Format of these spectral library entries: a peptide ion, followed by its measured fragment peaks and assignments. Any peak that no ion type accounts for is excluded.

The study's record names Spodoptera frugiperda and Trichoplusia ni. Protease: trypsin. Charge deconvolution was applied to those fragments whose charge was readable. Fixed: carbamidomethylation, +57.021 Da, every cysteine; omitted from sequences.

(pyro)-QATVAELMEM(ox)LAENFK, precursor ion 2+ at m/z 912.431
120.081 17 imm(F)
129.103 12 y1-H2O
130.087 10 y1-NH3
147.113 22 y1
171.113 4 int(VA)
173.129 15 int(TV-CO)
183.077 2 b2
201.087 18 int(AE)
201.124 5 int(TV)
215.139 2 int(EL-CO)
226.083 2 int(EN-H2O)
243.134 2 int(EL)
244.093 3 int(EN)
256.129 2 a3
261.090 2 int(ME)
266.114 8 b3-H2O
277.086 3 int(EM(ox))
284.124 13 b3
294.181 19 y2
300.156 7 int(VAE)
314.173 15 int(AEL)
332.163 2 int(M(ox)LA)
355.198 52 a4
365.182 41 b4-H2O
383.193 100 b4
391.198 3 y3-NH3
408.126 7 int(MEM(ox))
408.224 31 y3
454.230 67 b5
519.257 9 y4-H2O
521.211 5 int(LMEM(ox))
537.267 29 y4
583.272 42 b6
608.303 24 y5
696.358 15 b7
721.392 11 y6
804.428 6 y7-CH4SO
827.401 2 b8
868.421 3 y7
933.467 13 y8-CH4SO
997.462 12 y8
1064.508 23 y9-CH4SO
1128.502 13 y9
1177.595 16 y10-CH4SO
1241.582 11 y10
1306.641 5 y11-CH4SO
1377.672 5 y12-CH4SO
Probability: 99%

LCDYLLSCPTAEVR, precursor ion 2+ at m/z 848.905
136.076 28 imm(Y)
175.119 53 y1
199.180 25 int(LL-CO)
201.087 12 int(AE)
227.175 20 int(LL)
246.127 11 a2
274.123 30 b2
274.187 100 y2
276.065 36 int(CD)
277.154 13 int(YL)
279.097 13 int(DY)
359.135 36 int(CPT)
389.149 61 b3
392.183 19 int(DYL)
430.173 18 int(CPTA)
439.128 39 int(CDY)
524.217 21 a4
552.211 20 b4
672.370 40 y6
815.378 24 y7-NH3
832.398 32 y7
919.430 99 y8
1007.435 16 b8-H2O
1032.513 80 y9
1145.599 33 y10
1308.663 16 y11
1423.687 23 y12
Probability: 99%

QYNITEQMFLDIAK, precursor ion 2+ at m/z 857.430
120.081 39 imm(F)
129.102 37 y1-H2O
130.087 22 y1-NH3
136.076 48 imm(Y)
147.113 48 y1
200.140 30 y2-H2O
201.124 15 y2-NH3
218.150 45 y2
228.134 10 int(NI)
229.118 11 int(LD)
264.135 70 a2
274.120 26 b2-H2O
275.102 54 b2-NH3
278.114 25 int(YN)
292.130 48 b2
331.234 24 y3
359.156 28 int(TEQ)
376.188 22 int(FLD)
388.161 31 b3-H2O
389.145 100 b3-NH3
406.172 50 b3
446.262 31 y4
490.198 12 int(TEQM)
501.247 12 b4-H2O
502.231 17 b4-NH3
507.229 21 int(MFLD)
559.345 24 y5
603.279 14 b5-NH3
706.416 25 y6
731.334 17 b6-H2O
837.457 20 y7
859.393 16 b7-H2O
948.489 11 y8-NH3
965.515 10 y8
990.435 12 b8-H2O
1094.554 16 y9
1195.604 48 y10
1365.619 21 b11-H2O
1422.729 12 y12
Probability: 99%

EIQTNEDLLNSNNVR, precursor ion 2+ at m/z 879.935
175.119 58 y1
212.102 22 int(QT-H2O)
215.139 70 a2
225.123 31 b2-H2O
230.113 16 int(QT)
242.149 12 int(IQ)
243.132 13 b2
244.092 12 int(NE)
274.187 14 y2
353.181 48 b3-H2O
371.193 25 b3
388.228 13 y3
454.232 9 b4-H2O
502.273 17 y4
589.304 45 y5
686.321 18 y6-NH3
703.346 100 y6
799.405 11 y7-NH3
816.430 84 y7
929.514 65 y8
1044.541 61 y9
1155.571 13 y10-H2O
1173.583 38 y10
1270.602 13 y11-NH3
1287.625 54 y11
1388.672 59 y12
1498.723 17 y13-H2O
1499.705 9 y13-NH3
Probability: 99%

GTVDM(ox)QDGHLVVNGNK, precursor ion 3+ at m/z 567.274
110.071 51 imm(H)
129.102 100 y1-H2O
130.086 28 y1-NH3
131.081 38 y2^2+
141.066 16 b2-H2O
147.113 44 y1
159.077 30 b2
240.134 21 b3-H2O
244.129 8 y2-NH3
261.155 20 y2
318.176 17 y3
415.192 8 y4-NH3
432.221 30 y4
531.287 27 y5
630.358 25 y6
713.319 7 y13-NH3^2+
743.439 20 y7
880.501 8 y8
937.520 11 y9
1052.546 9 y10
1163.584 22 y11-NH3
1378.670 24 y13-CH4SO
1442.670 20 y13
Probability: 99%

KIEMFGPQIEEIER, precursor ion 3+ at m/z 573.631
120.081 65 imm(F)
175.119 94 y1
304.162 17 y2
417.246 29 y3
546.287 46 y4
657.320 18 y5-H2O
675.331 100 y5
706.358 57 b6
788.415 63 y6
899.448 35 y7-NH3
931.471 15 b8
996.500 19 y8-NH3
Probability: 99%